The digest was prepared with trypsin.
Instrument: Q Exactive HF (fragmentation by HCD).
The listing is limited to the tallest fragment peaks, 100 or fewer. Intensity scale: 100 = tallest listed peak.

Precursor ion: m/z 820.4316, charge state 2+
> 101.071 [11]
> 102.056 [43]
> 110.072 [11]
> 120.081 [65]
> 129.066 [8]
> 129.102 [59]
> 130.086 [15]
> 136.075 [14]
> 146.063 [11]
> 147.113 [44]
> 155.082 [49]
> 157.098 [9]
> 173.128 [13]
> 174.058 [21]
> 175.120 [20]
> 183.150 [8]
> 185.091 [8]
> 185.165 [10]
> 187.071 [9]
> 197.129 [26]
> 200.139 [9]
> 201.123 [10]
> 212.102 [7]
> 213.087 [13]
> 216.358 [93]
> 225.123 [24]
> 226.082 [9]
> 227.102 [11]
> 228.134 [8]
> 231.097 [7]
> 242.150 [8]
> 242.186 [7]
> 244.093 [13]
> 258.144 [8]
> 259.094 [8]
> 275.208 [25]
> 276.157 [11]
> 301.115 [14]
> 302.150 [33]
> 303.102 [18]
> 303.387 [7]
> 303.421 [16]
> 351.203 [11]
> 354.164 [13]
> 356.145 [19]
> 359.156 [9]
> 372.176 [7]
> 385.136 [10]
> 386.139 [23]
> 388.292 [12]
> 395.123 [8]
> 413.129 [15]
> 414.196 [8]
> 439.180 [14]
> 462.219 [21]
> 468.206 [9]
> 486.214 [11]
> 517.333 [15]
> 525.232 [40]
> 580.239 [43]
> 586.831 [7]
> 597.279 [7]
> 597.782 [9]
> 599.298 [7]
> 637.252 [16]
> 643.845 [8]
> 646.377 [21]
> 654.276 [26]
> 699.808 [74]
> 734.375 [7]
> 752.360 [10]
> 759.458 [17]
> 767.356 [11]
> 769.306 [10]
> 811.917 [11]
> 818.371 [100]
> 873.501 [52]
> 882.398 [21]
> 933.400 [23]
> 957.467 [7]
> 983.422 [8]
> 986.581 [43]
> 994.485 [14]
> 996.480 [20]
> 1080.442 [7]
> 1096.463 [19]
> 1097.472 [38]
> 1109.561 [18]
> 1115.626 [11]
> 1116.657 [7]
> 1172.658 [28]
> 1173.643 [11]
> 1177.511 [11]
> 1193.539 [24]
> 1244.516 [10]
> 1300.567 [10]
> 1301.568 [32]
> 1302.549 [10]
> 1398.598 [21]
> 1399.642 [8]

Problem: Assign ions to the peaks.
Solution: immonium Q = 101.07, immonium E = 102.06, y(1)-H2O+ = 129.10, y(1)-NH3+ = 130.09, y(1)+ = 147.11, a(2)+ = 197.13, b(2)+ = 225.12, y(2)+ = 275.21, internal ENG = 301.12, b(3)+ = 354.16, internal IEE = 372.18, y(3)+ = 388.29, internal LENG = 414.20, b(4)+ = 468.21, y(4)+ = 517.33, b(5)+ = 525.23, y(10)++ = 586.83, b(6)-NH3+ = 637.25, y(11)++ = 643.85, y(5)+ = 646.38, b(6)+ = 654.28, y(6)+ = 759.46, b(7)+ = 767.36, precursor-NH3++ = 811.92, y(7)+ = 873.50, y(8)+ = 986.58, b(9)+ = 994.49, y(9)+ = 1115.63, y(10)+ = 1172.66

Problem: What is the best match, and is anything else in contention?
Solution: [Gln->pyro-Glu]-QLENGEINIEELKK (confident)
Another precursor seems to contribute: AGLPGFYDPC[Carbamidomethyl]VGEEK, 2+, precursor 819.88. Ions: b(2)+ = 129.07, b(3)+ = 242.15, y(2)+ = 276.16, y(4)+ = 462.22, y(7)+ = 818.37, y(8)+ = 933.40, y(9)+ = 1096.46